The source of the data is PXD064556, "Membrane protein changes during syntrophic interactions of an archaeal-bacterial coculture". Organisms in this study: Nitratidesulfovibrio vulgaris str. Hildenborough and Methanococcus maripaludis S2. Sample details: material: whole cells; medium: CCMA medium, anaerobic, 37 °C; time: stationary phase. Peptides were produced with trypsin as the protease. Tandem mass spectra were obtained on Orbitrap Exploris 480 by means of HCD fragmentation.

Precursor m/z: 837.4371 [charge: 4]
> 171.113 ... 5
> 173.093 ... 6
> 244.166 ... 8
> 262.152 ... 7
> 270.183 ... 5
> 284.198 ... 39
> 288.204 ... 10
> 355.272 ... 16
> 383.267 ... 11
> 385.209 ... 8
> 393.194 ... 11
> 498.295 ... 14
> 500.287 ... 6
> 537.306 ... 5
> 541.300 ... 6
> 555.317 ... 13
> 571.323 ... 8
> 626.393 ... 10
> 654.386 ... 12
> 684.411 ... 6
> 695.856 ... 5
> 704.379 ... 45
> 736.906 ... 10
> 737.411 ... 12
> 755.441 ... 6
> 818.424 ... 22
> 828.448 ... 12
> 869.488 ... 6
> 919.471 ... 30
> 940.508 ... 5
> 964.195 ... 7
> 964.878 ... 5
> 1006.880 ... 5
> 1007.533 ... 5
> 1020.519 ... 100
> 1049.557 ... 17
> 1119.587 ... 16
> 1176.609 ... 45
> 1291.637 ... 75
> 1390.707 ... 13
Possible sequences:
1) AEGAQAVAHGATGKGNDQVRFELAVNALAPDLR, probability 90%
PTMs: none | Mass error: +0.4 ppm | Intensity explained: 28% | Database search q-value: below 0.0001 | Protein's organism: Nitratidesulfovibrio vulgaris | Neutral mass: 3345.719 Da | Residues the ladder does not order: A1-A4, V7-K14, G15-V25, P30-D31, L32-R33
Identified fragments:
> 171.113 ... 5 (?)
> 173.093 ... 6 (a2)
> 244.166 ... 8 (?)
> 262.152 ... 7 (?)
> 270.183 ... 5 (?)
> 284.198 ... 39 (?)
> 288.204 ... 10 (y2)
> 355.272 ... 16 (?)
> 383.267 ... 11 (?)
> 385.209 ... 8 (?)
> 393.194 ... 11 (?)
> 498.295 ... 14 (?)
> 500.287 ... 6 (y4)
> 537.306 ... 5 (?)
> 541.300 ... 6 (?)
> 555.317 ... 13 (?)
> 571.323 ... 8 (y5)
> 626.393 ... 10 (?)
> 654.386 ... 12 (?)
> 684.411 ... 6 (y6)
> 695.856 ... 5 (?)
> 704.379 ... 45 (?)
> 736.906 ... 10 (?)
> 737.411 ... 12 (?)
> 755.441 ... 6 (y7)
> 818.424 ... 22 (?)
> 828.448 ... 12 (?)
> 869.488 ... 6 (y8)
> 919.471 ... 30 (?)
> 940.508 ... 5 (y27³⁺)
> 964.195 ... 7 (y28³⁺)
> 964.878 ... 5 (?)
> 1006.880 ... 5 (y29³⁺)
> 1007.533 ... 5 (?)
> 1020.519 ... 100 (b31³⁺)
> 1049.557 ... 17 (y19²⁺)
> 1119.587 ... 16 (?)
> 1176.609 ... 45 (?)
> 1291.637 ... 75 (?)
> 1390.707 ... 13 (?)
Probably mixed in: LGLVDGVTTNPTLMSR, charge 2, m/z 837.45; its peaks: 171.11: b2, 262.15: y2, 284.20: b3, 383.27: b4, 393.19: y3, 498.30: b5, 555.32: b6, 654.39: b7, 704.38: y6, 818.42: y7, 919.47: y8, 1119.59: y10, 1176.61: y11, 1291.64: y12, 1390.71: y13